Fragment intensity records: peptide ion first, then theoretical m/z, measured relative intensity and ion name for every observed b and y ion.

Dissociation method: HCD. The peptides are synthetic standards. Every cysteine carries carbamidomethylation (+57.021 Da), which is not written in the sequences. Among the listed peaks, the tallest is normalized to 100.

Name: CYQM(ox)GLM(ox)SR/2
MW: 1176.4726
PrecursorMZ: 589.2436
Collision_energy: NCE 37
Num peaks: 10
175.119 26 y1
262.151 51 y2
290.150 5 y5^2+
324.101 53 b2
409.186 41 y3
452.160 51 b3
509.228 3 y8^2+
522.270 15 y4
579.292 100 y5
854.386 32 y7

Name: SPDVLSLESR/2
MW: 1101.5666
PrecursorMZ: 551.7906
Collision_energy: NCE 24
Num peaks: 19
175.119 2 y1
185.092 13 b2
262.151 13 y2
300.119 37 b3
352.701 1 y6^2+
391.194 11 y3
399.187 55 b4
459.748 2 y8^2+
504.278 17 y4
508.275 31 y9^2+
512.271 25 b5
591.310 76 y5
599.304 4 b6
704.394 100 y6
712.388 2 b7
803.462 18 y7
841.430 5 b8
918.489 31 y8
1015.542 1 y9

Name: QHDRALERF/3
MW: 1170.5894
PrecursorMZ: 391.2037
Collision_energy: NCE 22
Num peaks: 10
166.086 4 y1
266.125 3 b2
322.187 5 y2
396.230 39 y6^2+
451.230 40 y3
453.743 100 y7^2+
503.762 2 b8^2+
522.273 52 y8^2+
564.314 12 y4
635.351 11 y5

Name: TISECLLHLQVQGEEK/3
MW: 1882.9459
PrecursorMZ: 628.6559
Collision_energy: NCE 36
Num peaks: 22
147.113 78 y1
215.139 82 b2
276.155 69 y2
302.171 4 b3
405.198 6 y3
462.219 91 y4
534.278 40 y9^2+
534.281 40 b9^2+
590.278 41 y5
590.820 7 y10^2+
647.362 5 y11^2+
689.346 58 y6
727.377 32 y12^2+
791.898 13 y13^2+
817.405 54 y7
817.412 54 b7
835.414 72 y14^2+
930.489 88 y8
1067.548 100 y9
1067.555 100 b9
1180.632 47 y10
1293.716 8 y11

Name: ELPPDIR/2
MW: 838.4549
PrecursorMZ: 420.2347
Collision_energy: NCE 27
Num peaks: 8
175.119 3 y1
243.134 5 b2
250.645 4 y4^2+
288.203 23 y2
299.171 100 y5^2+
403.230 3 y3
500.283 28 y4
597.336 44 y5

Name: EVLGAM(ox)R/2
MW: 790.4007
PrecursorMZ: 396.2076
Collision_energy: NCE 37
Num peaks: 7
175.119 47 y1
229.118 20 b2
282.152 3 y5^2+
322.154 9 y2
393.191 12 y3
450.213 100 y4
563.297 26 y5

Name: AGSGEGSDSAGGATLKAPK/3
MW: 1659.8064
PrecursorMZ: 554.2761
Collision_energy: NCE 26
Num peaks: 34
129.066 13 b2
147.113 1 y1
216.098 10 b3
244.166 7 y2
273.119 3 b4
315.203 4 y3
329.218 2 y6^2+
364.737 1 y7^2+
393.248 2 y8^2+
402.162 7 b5
421.758 7 y9^2+
443.298 2 y4
457.277 3 y10^2+
459.183 1 b6
500.793 7 y11^2+
556.382 2 y5
558.306 10 y12^2+
601.822 12 y13^2+
630.333 100 y14^2+
657.429 6 y6
661.242 1 b8
694.854 32 y15^2+
709.331 1 b17^2+
723.365 55 y16^2+
728.466 1 y7
748.274 1 b9
766.881 43 y17^2+
785.488 4 y8
795.392 29 y18^2+
842.509 8 y9
913.547 2 y10
933.354 1 b12
1000.579 2 y11
1115.605 1 y12

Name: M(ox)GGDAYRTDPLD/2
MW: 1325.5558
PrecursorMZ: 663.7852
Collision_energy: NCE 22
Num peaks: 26
134.045 2 y1
205.064 14 b2
247.129 4 y2
262.086 4 b3
344.182 74 y3
377.113 14 b4
448.150 11 b5
459.209 6 y4
492.198 15 b9^2+
540.724 42 b10^2+
560.256 4 y5
561.757 2 y10^2+
590.267 1 y11^2+
597.266 100 b11^2+
611.213 6 b6
716.357 13 y6
767.314 6 b7
868.362 4 b8
879.421 13 y7
950.458 10 y8
983.389 52 b9
1065.485 6 y9
1080.442 3 b10
1122.506 6 y10
1179.528 4 y11
1193.526 1 b11